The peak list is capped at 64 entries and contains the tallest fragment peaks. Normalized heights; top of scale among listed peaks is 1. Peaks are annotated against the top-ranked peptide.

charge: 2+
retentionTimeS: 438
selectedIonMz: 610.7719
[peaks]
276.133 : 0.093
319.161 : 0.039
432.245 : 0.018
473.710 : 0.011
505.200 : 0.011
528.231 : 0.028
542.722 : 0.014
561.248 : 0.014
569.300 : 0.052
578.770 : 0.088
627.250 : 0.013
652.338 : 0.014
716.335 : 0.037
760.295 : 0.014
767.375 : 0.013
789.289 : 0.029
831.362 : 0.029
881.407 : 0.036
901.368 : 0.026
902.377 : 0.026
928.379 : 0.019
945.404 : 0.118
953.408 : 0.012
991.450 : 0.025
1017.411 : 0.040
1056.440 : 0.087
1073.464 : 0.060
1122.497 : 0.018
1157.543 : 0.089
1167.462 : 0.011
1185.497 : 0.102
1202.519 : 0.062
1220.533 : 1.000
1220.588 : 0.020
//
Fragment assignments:
b2+ 276.13
y3+ 319.16
y4+ 432.25
b4+ 505.20
y9-H2O++ 528.23
y5+ 569.30
p-CH4SO++ 578.77
y6-CH4SO+ 652.34
y6+ 716.34
b6+ 789.29
y7+ 831.36
y8-CH4SO+ 881.41
b7+ 902.38
y8-NH3+ 928.38
y8+ 945.40
b8-CH4SO+ 953.41
b8+ 1017.41
y9-NH3+ 1056.44
y9+ 1073.46
p+ 1220.53
Peptide matches: {"FQNDM(ox)HIDGK": "99%"}
PTMs: oxidation on M5; Calculated mass: 1219.5292 Da; From protein: Polymer-forming cytoskeletal protein (Amuc_1317, B2URQ6); Position in protein: 21-30; Precursor neutral mass: 1219.529 Da; Residues the ladder does not order: G9-K10

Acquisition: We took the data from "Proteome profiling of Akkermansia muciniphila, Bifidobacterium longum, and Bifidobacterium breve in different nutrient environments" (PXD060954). Sample origin: Akkermansia muciniphila ATCC BAA-835. Proteolytic enzyme: trypsin. Instrument for these spectra: timsTOF Pro.